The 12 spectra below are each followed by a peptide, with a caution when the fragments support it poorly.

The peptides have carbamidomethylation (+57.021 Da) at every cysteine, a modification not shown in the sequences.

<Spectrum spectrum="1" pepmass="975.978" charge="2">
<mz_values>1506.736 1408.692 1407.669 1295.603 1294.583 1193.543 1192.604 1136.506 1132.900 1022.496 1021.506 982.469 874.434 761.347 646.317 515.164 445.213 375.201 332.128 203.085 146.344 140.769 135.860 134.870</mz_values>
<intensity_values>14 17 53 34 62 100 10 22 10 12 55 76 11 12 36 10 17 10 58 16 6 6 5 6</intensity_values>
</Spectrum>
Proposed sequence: AMEIVLTGN[Deamidated]FIDAAEAER
Estimated probability: 0.98
Explained intensity: 71% | Bonds covered: 12 of 17 | Protein: Probable enoyl-CoA hydratase, mitochondrial (LOC113492184, A0A7E5VAL7) | Residues: 192-209 | Precursor neutral mass: 1949.941 Da
Marked peaks: 203.085 = b2, 332.128 = b3, 375.201 = y3, 445.213 = b4, 646.317 = y6, 761.347 = y7, 874.434 = y8, 1021.506 = y9, 1136.506 = y10, 1193.543 = y11, 1294.583 = y12, 1407.669 = y13, 1506.736 = y14

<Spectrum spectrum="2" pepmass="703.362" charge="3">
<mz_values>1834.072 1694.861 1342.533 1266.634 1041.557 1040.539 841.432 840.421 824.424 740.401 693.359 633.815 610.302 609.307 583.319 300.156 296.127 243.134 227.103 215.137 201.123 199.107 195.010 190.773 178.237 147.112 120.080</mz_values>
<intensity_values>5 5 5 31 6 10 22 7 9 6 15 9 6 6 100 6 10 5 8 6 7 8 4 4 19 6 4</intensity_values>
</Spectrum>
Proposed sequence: EGLVNNLTPESLEQPGGPQK selected as M+1
Estimated probability: 0.90
Explained intensity: 75% | Bonds covered: 7 of 19 | Protein: SH2B adapter protein 1 (LOC113502802, A0A7E5WJJ1) | Residues: 153-172 | Precursor neutral mass: 2107.064 Da (M+1 peak)
Marked peaks: 147.112 = y1, 199.107 = int TP, 201.123 = int SL, 215.137 = int LT, 227.103 = int PE, 243.134 = int LE, 300.156 = b3, 583.319 = y6, 609.307 = b6-H2O, 633.815 = y12^2, 740.401 = b7, 824.424 = b8-NH3, 840.421 = y8, 841.432 = b8, 1040.539 = y10, 1266.634 = y12

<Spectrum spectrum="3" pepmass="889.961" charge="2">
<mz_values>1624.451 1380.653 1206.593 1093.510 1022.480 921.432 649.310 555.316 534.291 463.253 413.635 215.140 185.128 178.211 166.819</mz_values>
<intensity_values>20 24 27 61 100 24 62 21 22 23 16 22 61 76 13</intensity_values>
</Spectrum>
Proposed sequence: LAITSSLATGSQN[Deamidated]ATSQK
Estimated probability: 0.95
Explained intensity: 78% | Bonds covered: 9 of 17 | Protein: Ran-binding protein 3 (LOC113495064, A0A7E5VMA4) | Residues: 343-360 | Precursor neutral mass: 1777.907 Da
Marked peaks: 185.128 = b2, 215.140 = int IT, 463.253 = y4, 534.291 = y5, 555.316 = b6-H2O, 649.310 = y6, 921.432 = y9, 1022.480 = y10, 1093.510 = y11, 1206.593 = y12, 1380.653 = y14

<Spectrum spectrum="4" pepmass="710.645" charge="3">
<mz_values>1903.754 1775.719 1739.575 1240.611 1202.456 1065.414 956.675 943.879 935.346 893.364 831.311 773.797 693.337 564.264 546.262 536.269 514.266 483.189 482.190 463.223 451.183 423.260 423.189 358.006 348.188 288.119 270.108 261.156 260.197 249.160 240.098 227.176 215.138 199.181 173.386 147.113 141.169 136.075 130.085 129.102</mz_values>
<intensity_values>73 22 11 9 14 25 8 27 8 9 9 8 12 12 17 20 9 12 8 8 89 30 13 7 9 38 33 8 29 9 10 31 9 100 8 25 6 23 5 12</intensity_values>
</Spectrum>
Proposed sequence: IIEIDDQTHGDSNNN[Deamidated]DSNK
Estimated probability: 0.45
Alternatives: IIEIDDQTHGDSNN[Deamidated]NDSNK (confidence 0.25); IIEIDDQTHGDSN[Deamidated]NNDSNK (confidence 0.25)
Too few site-determining ions to place the modification firmly.
Protein: RNA polymerase II-associated protein 3 (LOC113502366, A0A7E5WHS3) | Residues: 327-345 | Precursor neutral mass: 2128.913 Da
Marked peaks for the first candidate: 129.102 = y1-H2O, 130.085 = y1-NH3, 147.113 = y1, 199.181 = a2, 227.176 = b2, 261.156 = y2, 348.188 = y3, 463.223 = y4, 773.797 = y14^2, 831.311 = y15^2, 893.364 = y8, 943.879 = y17-NH3^2, 1065.414 = y10, 1202.456 = y11, 1903.754 = y17

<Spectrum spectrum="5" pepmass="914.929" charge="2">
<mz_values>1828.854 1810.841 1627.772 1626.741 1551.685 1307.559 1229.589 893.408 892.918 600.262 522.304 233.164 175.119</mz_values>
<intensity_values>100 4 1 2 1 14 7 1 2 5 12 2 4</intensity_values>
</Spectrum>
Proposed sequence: FITTDANPFYDSFIR + a sodium ion in place of a proton (+21.982 Da) (site open)
Estimated probability: 0.40
Precursor neutral mass: 1827.843 Da
Marked peaks: 175.119 = y1, 233.164 = a2, 522.304 = y4, 600.262 = b5, 1229.589 = y10, 1307.559 = b11, 1551.685 = y13-NH3, 1828.854 = parent

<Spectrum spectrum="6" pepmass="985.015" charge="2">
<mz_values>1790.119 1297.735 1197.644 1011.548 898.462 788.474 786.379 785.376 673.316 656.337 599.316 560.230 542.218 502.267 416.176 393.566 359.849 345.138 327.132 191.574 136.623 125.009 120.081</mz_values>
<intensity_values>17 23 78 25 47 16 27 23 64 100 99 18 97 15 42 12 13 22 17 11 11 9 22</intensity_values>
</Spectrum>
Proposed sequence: [Carbamyl]-ATEASGLVSVLLEGPPNSGK
Estimated probability: 0.90
Explained intensity: 80% | Bonds covered: 11 of 19 | Precursor neutral mass: 1968.015 Da
Marked peaks: 327.132 = b3-H2O, 345.138 = b3, 416.176 = b4, 502.267 = y5, 542.218 = b6-H2O, 560.230 = b6, 599.316 = y6, 656.337 = y7, 673.316 = b7, 785.376 = y8, 898.462 = y9, 1011.548 = y10, 1197.644 = y12

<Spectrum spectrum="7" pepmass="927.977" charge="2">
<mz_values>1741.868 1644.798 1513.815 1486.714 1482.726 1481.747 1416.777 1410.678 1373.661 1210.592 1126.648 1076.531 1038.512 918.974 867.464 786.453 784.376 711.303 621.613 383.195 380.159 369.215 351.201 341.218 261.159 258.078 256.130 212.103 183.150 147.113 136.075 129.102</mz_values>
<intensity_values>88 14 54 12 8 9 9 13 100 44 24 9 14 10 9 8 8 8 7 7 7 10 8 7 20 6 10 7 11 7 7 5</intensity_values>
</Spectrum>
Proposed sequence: LPGTIYTAAEEIEALGGK with a sodium ion in place of a proton (+21.982 Da) (unlocalised)
Estimated probability: 0.90
Precursor neutral mass: 1853.939 Da
Marked peaks: 129.102 = y1-H2O, 136.075 = Imm-Y, 147.113 = y1, 183.150 = a2, 256.130 = int PGT, 261.159 = y3, 341.218 = a4, 351.201 = b4-H2O, 369.215 = b4, 918.974 = parent-H2O^2, 1038.512 = y10, 1210.592 = y12, 1373.661 = y13, 1410.678 = b13, 1644.798 = y16, 1741.868 = y17

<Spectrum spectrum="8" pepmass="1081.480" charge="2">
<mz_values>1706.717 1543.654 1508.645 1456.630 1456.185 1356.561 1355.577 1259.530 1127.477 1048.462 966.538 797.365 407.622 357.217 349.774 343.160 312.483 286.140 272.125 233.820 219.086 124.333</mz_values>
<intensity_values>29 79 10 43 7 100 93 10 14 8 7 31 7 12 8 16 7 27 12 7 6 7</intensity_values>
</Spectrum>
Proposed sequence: LN[Deamidated]GVAYSTPMSAGDCYELGR
Estimated probability: 0.90
Explained intensity: 63% | Bonds covered: 7 of 19 | Protein: procollagen-proline 4-dioxygenase (LOC113497383, A0A7E5VX81) | Residues: 159-178 | Precursor neutral mass: 2160.945 Da
Marked peaks: 272.125 = int N[Deamidated]GV, 286.140 = b3, 343.160 = int N[Deamidated]GVA, 797.365 = y6, 1127.477 = y10, 1355.577 = y12, 1456.630 = y13, 1543.654 = y14, 1706.717 = y15

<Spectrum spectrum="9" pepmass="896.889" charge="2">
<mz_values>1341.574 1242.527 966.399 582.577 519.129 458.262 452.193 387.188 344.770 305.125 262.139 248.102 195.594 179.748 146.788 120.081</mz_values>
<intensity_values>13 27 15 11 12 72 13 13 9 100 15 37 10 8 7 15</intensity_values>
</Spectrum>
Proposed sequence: [Carbamyl]-GFGFVEFDDYDPVDK
Estimated probability: 0.85
Explained intensity: 81% | Bonds covered: 7 of 14 | Precursor neutral mass: 1791.763 Da
Marked peaks: 120.081 = Imm-F, 248.102 = b2, 262.139 = y2, 305.125 = b3, 452.193 = b4, 458.262 = y4, 966.399 = y8, 1242.527 = y10, 1341.574 = y11

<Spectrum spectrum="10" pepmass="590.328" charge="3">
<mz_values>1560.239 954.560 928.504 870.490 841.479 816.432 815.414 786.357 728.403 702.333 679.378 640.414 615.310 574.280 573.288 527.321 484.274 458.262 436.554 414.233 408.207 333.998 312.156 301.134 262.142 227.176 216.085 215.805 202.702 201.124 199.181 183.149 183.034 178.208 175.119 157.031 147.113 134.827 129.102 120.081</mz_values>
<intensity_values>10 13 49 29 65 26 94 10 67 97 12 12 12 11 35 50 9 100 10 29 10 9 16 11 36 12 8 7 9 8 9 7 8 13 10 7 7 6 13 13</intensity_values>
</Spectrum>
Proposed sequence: NSIKN[Deamidated]GILLLEDPVDK
Estimated probability: 0.75
Alternatives: N[Deamidated]SIKNGILLLEDPVDK (confidence 0.20)
Too few site-determining ions to place the modification firmly.
Precursor neutral mass: 1767.962 Da
Marked peaks for the first candidate: 129.102 = y1-H2O, 147.113 = y1, 199.181 = int IL-CO, 201.124 = int SI, 227.176 = int IL, 262.142 = y2, 312.156 = int DPV, 408.207 = y7^2, 414.233 = int IKN[Deamidated]G, 458.262 = y4, 573.288 = y5, 615.310 = b6, 702.333 = y6, 728.403 = b7, 815.414 = y7, 841.479 = b8, 928.504 = y8, 954.560 = b9

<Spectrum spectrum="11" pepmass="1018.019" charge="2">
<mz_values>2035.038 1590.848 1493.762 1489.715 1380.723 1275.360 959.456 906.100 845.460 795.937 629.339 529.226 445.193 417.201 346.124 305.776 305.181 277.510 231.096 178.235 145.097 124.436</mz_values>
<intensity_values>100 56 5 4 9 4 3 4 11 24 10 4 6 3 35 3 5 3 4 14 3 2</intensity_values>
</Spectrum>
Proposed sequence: TEDVPLGEQTVAQVLQSAK and a sodium ion in place of a proton (+21.982 Da), position not fixed by the fragments
Estimated probability: 0.40
Precursor neutral mass: 2034.023 Da
Marked peaks: 231.096 = b2, 305.181 = y3, 346.124 = b3, 417.201 = a4, 445.193 = b4, 845.460 = y16^2, 1489.715 = b14, 1590.848 = y15, 2035.038 = parent

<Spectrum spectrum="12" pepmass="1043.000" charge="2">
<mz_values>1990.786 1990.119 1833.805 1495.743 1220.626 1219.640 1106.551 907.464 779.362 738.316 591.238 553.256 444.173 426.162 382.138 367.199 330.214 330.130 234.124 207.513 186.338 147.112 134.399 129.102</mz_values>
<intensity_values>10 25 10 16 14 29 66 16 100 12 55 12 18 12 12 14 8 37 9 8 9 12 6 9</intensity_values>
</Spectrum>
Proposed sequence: [Formyl]-TAENFFQLAQKPEGEGYK
Estimated probability: 0.90
Explained intensity: 75% | Bonds covered: 11 of 17 | Protein: Peptidyl-prolyl cis-trans isomerase (LOC113507560, A0A7E5X1C1) | Residues: 58-75 | Precursor neutral mass: 2083.985 Da
Marked peaks: 129.102 = y1-H2O, 147.112 = y1, 330.130 = b3, 367.199 = y3, 426.162 = b4-H2O, 444.173 = b4, 553.256 = y5, 591.238 = b5, 738.316 = b6, 779.362 = y7, 907.464 = y8, 1106.551 = y10, 1219.640 = y11

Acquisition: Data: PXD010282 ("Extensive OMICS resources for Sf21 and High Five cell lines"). Species in the dataset: Spodoptera frugiperda and Trichoplusia ni. Digest: trypsin. The peak lists were processed by MaxQuant, which moves fragments of known charge to their 1+ m/z.